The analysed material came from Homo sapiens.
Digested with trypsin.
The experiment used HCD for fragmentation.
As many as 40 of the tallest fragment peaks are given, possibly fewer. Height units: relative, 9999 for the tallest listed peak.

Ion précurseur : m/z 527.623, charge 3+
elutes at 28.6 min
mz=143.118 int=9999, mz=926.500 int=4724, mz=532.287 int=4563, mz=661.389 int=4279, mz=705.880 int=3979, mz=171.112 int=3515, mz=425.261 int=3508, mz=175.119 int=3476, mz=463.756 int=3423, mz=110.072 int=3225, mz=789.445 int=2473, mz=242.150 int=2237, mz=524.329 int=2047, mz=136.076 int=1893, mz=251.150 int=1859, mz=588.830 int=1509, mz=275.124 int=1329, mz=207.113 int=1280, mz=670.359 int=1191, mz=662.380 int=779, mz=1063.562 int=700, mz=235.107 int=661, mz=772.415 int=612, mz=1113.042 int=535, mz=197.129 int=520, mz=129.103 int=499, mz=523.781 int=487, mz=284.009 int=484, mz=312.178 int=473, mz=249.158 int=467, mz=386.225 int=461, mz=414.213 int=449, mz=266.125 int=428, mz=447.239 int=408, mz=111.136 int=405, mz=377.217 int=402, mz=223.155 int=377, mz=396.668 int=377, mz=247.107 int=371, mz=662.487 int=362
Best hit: GLAYIHHQHVLHR
Confidence: 0.99
Bond coverage: 11 of 12
Organism: Homo sapiens
Measured neutral mass: 1579.847 Da
Order not shown by the fragments: G1-L2
Annotation: {"imm. H": 110.072, "imm. Y": 136.076, "a2": 143.118, "b2": 171.112, "y1": 175.119, "int. AY-28": 207.113, "int. IH-28": 223.155, "int. AY": 235.107, "b3": 242.150, "int. IH": 251.150, "int. HQ": 266.125, "int. HH": 275.124, "y2": 312.178, "int. YIH": 414.213, "y3": 425.261, "y10(3+)": 447.239, "y7(2+)": 463.756, "y4": 524.329, "y8(2+)": 532.287, "y9(2+)": 588.830, "y5": 661.389, "y10(2+)": 670.359, "y11(2+)": 705.880, "y6-17": 772.415, "y6": 789.445, "y7": 926.500, "y8": 1063.562}